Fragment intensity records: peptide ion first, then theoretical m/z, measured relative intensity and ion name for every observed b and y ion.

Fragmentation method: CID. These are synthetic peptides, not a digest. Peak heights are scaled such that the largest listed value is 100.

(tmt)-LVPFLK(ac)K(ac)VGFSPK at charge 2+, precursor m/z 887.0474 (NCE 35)
317.68 = 2 y6²⁺
331.20 = 9 y3
343.25 = 35 b1
442.32 = 61 b2
478.27 = 3 y4
485.32 = 6 b6²⁺
535.29 = 15 y5
539.38 = 3 b3
544.33 = 3 y9²⁺
570.37 = 23 b7²⁺
617.86 = 8 y10²⁺
619.91 = 6 b8²⁺
634.36 = 12 y6
648.42 = 6 b9²⁺
666.39 = 9 y11²⁺
686.44 = 12 b4
715.92 = 8 y12²⁺
721.95 = 20 b10²⁺
765.47 = 6 b11²⁺
799.53 = 29 b5
804.46 = 21 y7
813.99 = 11 b12²⁺
969.63 = 29 b6
974.57 = 12 y8
1087.65 = 8 y9
1139.74 = 25 b7
1234.72 = 3 y10
1238.81 = 26 b8
1295.83 = 13 b9
1331.77 = 100 y11
1430.84 = 23 y12
1442.90 = 14 b10
1529.93 = 22 b11

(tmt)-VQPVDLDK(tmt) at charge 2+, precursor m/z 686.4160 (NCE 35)
329.24 = 37 b1
376.28 = 100 y1
457.30 = 77 b2
458.27 = 11 y6²⁺
491.30 = 11 y2
522.30 = 1 y7²⁺
554.35 = 1 b3
604.39 = 92 y3
653.42 = 11 b4
719.41 = 11 y4
768.45 = 95 b5
818.48 = 3 y5
881.53 = 6 b6
915.53 = 88 y6
996.56 = 85 b7
1043.59 = 17 y7

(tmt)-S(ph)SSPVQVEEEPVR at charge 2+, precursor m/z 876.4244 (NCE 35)
371.24 = 40 y3
397.17 = 17 b1
484.20 = 3 b2
500.28 = 50 y4
571.23 = 6 b3
591.31 = 3 y10²⁺
629.33 = 39 y5
634.83 = 1 y11²⁺
668.29 = 5 b4
758.37 = 32 y6
767.35 = 19 b5
857.44 = 24 y7
895.41 = 11 b6
985.49 = 24 y8
994.48 = 16 b7
1084.56 = 6 y9
1123.52 = 17 b8
1181.62 = 100 y10
1252.57 = 24 b9
1268.65 = 23 y11
1355.68 = 42 y12
1381.61 = 26 b10
1478.66 = 16 b11
1577.73 = 9 b12

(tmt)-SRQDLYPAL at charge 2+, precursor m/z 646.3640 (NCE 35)
203.14 = 1 y2
300.19 = 35 y3
358.70 = 62 b4²⁺
415.24 = 23 b5²⁺
463.26 = 10 y4
473.30 = 5 b2
488.27 = 4 y8²⁺
496.77 = 72 b6²⁺
545.30 = 59 b7²⁺
576.34 = 2 y5
580.82 = 97 b8²⁺
601.36 = 4 b3
716.39 = 33 b4
829.47 = 20 b5
975.53 = 27 y8
992.54 = 100 b6
1160.63 = 2 b8

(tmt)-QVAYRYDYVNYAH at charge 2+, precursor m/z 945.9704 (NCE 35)
358.23 = 4 b1
390.18 = 1 y3
457.30 = 2 b2
504.22 = 3 y4
528.33 = 2 b3
563.30 = 9 b7²⁺
603.29 = 2 y5
644.83 = 2 b8²⁺
691.40 = 1 b4
694.36 = 3 b9²⁺
751.39 = 32 b10²⁺
766.35 = 15 y6
767.36 = 4 y12²⁺
832.92 = 58 b11²⁺
847.50 = 3 b5
868.44 = 100 b12²⁺
881.38 = 2 y7
1010.56 = 1 b6
1044.44 = 1 y8
1125.59 = 31 b7
1200.54 = 1 y9
1288.65 = 5 b8
1363.61 = 2 y10
1387.72 = 9 b9
1434.64 = 3 y11
1501.76 = 5 b10
1533.71 = 3 y12
1664.83 = 6 b11
1735.86 = 21 b12

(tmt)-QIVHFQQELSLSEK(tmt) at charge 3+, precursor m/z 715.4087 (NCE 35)
354.22 = 9 b4²⁺
358.23 = 3 b1
376.28 = 15 y1
427.76 = 4 b5²⁺
471.31 = 5 b2
491.79 = 15 b6²⁺
505.32 = 18 y2
555.82 = 34 b7²⁺
570.38 = 19 b3
581.83 = 1 y8²⁺
592.35 = 58 y3
620.34 = 100 b8²⁺
645.86 = 1 y9²⁺
676.88 = 69 b9²⁺
705.43 = 19 y4
707.44 = 14 b4
720.40 = 6 b10²⁺
776.94 = 5 b11²⁺
787.92 = 5 y11²⁺
792.47 = 49 y5
820.45 = 14 b12²⁺
854.51 = 11 b5
884.98 = 9 b13²⁺
905.55 = 20 y6
982.57 = 9 b6
1034.59 = 10 y7
1110.63 = 1 b7
1162.65 = 5 y8
1290.71 = 1 y9

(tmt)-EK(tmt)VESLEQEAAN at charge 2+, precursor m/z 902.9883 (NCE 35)
359.21 = 1 b1
572.85 = 6 b6²⁺
637.37 = 17 b7²⁺
701.40 = 29 b8²⁺
716.47 = 4 b2
765.92 = 84 b9²⁺
774.36 = 1 y7
801.44 = 100 b10²⁺
815.54 = 7 b3
836.96 = 82 b11²⁺
944.58 = 9 b4
1031.61 = 2 b5
1144.70 = 6 b6
1273.74 = 10 b7
1401.80 = 3 b8
1530.84 = 1 b9

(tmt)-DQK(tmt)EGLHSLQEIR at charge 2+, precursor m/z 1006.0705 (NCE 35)
288.20 = 3 y2
345.20 = 6 b1
417.25 = 2 y3
473.26 = 3 b2
545.30 = 1 y4
633.86 = 4 b7²⁺
658.39 = 4 y5
677.38 = 2 b8²⁺
733.92 = 2 b9²⁺
745.42 = 9 y6
769.95 = 4 y11²⁺
797.95 = 8 b10²⁺
830.51 = 6 b3
833.98 = 100 y12²⁺
862.47 = 18 b11²⁺
882.48 = 16 y7
919.01 = 12 b12²⁺
959.56 = 18 b4
995.56 = 1 y8
1016.58 = 3 b5
1052.58 = 24 y9
1129.66 = 10 b6
1181.63 = 9 y10
1266.72 = 7 b7
1353.75 = 3 b8
1466.84 = 2 b9
1538.89 = 2 y11
1594.90 = 2 b10
1666.94 = 4 y12
1723.94 = 10 b11
1837.02 = 8 b12

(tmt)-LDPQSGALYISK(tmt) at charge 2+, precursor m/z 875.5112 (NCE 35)
343.25 = 6 b1
376.28 = 5 y1
458.28 = 68 b2
463.31 = 9 y2
576.39 = 8 y3
683.39 = 3 b4
739.46 = 10 y4
770.42 = 2 b5
827.45 = 2 b6
852.54 = 7 y5
898.48 = 4 b7
923.58 = 2 y6
980.60 = 6 y7
1011.57 = 7 b8
1067.63 = 6 y8
1174.63 = 7 b9
1195.69 = 1 y9
1287.71 = 7 b10
1292.74 = 100 y10
1374.75 = 3 b11
1407.77 = 7 y11

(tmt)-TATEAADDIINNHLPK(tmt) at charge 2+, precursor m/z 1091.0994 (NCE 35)
331.22 = 4 b1
376.28 = 11 y1
402.26 = 5 b2
473.33 = 100 y2
503.30 = 4 b3
586.41 = 14 y3
632.35 = 12 b4
703.38 = 14 b5
704.39 = 4 y10²⁺
723.47 = 8 y4
739.91 = 4 y11²⁺
774.42 = 13 b6
775.43 = 6 y12²⁺
798.40 = 5 b13²⁺
837.51 = 6 y5
854.94 = 6 b14²⁺
889.45 = 55 b7
890.48 = 15 y14²⁺
903.47 = 3 b15²⁺
925.99 = 5 y15²⁺
951.56 = 18 y6
1004.47 = 57 b8
1064.64 = 12 y7
1117.56 = 15 b9
1177.73 = 18 y8
1230.64 = 21 b10
1292.75 = 29 y9
1344.68 = 7 b11
1407.78 = 8 y10
1458.73 = 10 b12
1478.82 = 5 y11
1549.85 = 9 y12
1595.79 = 28 b13
1678.90 = 3 y13
1708.87 = 52 b14
1779.94 = 2 y14
1805.92 = 1 b15
1850.98 = 6 y15

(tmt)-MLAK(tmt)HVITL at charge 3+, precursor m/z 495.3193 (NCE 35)
233.15 = 13 y2
346.23 = 4 y3
451.80 = 100 b4²⁺
474.29 = 3 b2
505.83 = 3 y7²⁺
520.33 = 86 b5²⁺
569.86 = 54 b6²⁺
582.36 = 1 y5
626.40 = 44 b7²⁺
676.93 = 3 b8²⁺

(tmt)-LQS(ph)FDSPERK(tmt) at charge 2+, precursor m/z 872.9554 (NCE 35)
343.25 = 4 b1
376.28 = 38 y1
423.26 = 1 y5²⁺
471.31 = 10 b2
532.38 = 16 y2
637.80 = 5 y8²⁺
638.31 = 3 b3
661.42 = 2 y3
685.32 = 95 b9²⁺
758.47 = 26 y4
785.38 = 3 b4
845.50 = 100 y5
900.41 = 54 b5
960.53 = 4 y6
987.44 = 5 b6
1107.60 = 13 y7
1213.53 = 7 b8
1274.60 = 3 y8
1369.64 = 6 b9

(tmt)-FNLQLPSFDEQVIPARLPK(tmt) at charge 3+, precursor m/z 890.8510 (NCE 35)
376.28 = 48 y1
377.24 = 17 b1
455.81 = 17 y6²⁺
473.33 = 22 y2
491.28 = 22 b2
512.35 = 13 y7²⁺
561.88 = 22 y8²⁺
586.41 = 9 y3
604.37 = 26 b3
625.91 = 30 y9²⁺
690.43 = 100 y10²⁺
732.42 = 52 b4
742.51 = 26 y4
747.95 = 26 y11²⁺
813.55 = 17 y5
821.48 = 30 y12²⁺
845.51 = 83 b5
865.00 = 30 y13²⁺
910.60 = 35 y6
913.52 = 65 y14²⁺
942.56 = 9 b6
970.06 = 39 y15²⁺
1023.69 = 30 y7
1029.59 = 13 b7
1034.09 = 26 y16²⁺
1043.07 = 17 b16²⁺
1090.64 = 48 y17²⁺
1099.61 = 17 b17²⁺
1122.76 = 13 y8
1147.66 = 17 y18²⁺
1148.14 = 35 b18²⁺
1176.66 = 9 b8
1250.81 = 13 y9
1291.69 = 22 b9
1379.86 = 4 y10
1420.73 = 13 b10
1494.88 = 4 y11
1548.79 = 4 b11
1826.04 = 9 y14

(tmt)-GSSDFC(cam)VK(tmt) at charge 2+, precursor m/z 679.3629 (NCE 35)
287.19 = 5 b1
374.22 = 3 b2
376.28 = 34 y1
461.26 = 5 b3
475.34 = 10 y2
492.75 = 3 y6²⁺
576.28 = 100 b4
635.37 = 17 y3
723.35 = 10 b5
782.44 = 86 y4
883.38 = 14 b6
897.47 = 5 y5
982.45 = 19 b7
984.50 = 10 y6
1071.53 = 3 y7